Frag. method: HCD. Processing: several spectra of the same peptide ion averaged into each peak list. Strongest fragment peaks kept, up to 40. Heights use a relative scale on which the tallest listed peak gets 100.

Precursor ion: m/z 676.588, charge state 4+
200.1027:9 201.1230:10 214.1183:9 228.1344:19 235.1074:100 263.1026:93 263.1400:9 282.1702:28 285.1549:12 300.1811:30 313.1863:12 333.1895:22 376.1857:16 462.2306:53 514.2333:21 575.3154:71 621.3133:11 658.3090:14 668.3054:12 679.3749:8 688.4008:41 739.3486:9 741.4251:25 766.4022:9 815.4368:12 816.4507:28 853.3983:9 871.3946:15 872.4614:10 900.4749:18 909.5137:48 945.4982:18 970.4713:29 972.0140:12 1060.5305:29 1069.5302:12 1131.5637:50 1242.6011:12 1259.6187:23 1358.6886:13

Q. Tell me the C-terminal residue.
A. Arginine, symbol R.

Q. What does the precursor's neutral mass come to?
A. By the relation M = (m/z − 1.00728) × 4, M is 2702.323 Da.

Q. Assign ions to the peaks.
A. 333.1895 y3 | 462.2306 y4 | 575.3154 y5 | 688.4008 y6 | 816.4507 y7 | 945.4982 y8 | 1060.5305 y9 | 1131.5637 y10 | 1259.6187 y11 | 1358.6886 y12 | 263.1026 b2 | 376.1857 b3 | 1242.6011 y11-NH3 | 621.3133 y11-H2O²⁺ | 871.3946 b8-H2O | 235.1074 a2 | 200.1027 int QA | 214.1183 int GGV | 228.1344 int VQ | 285.1549 int AGGV | 313.1863 int GGVV | 514.2333 int PGMLD

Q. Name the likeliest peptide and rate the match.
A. DFLPGMLDATAGGVVQADEQLLESAR [0.99]

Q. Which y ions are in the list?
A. y3, y4, y5, y6, y7, y8, y9, y10, y11 and y12.

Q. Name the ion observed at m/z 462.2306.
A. The signal at m/z 462.2306 corresponds to y4, namely the last 4 residues (ESAR), charge 1+.

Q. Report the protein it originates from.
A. Uncharacterized Nudix hydrolase YfcD (yfcD, P65556), residues 61 to 86.

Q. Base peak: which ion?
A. m/z 235.1074 = a2; the first 2 residues (DF), charge 1+, minus CO.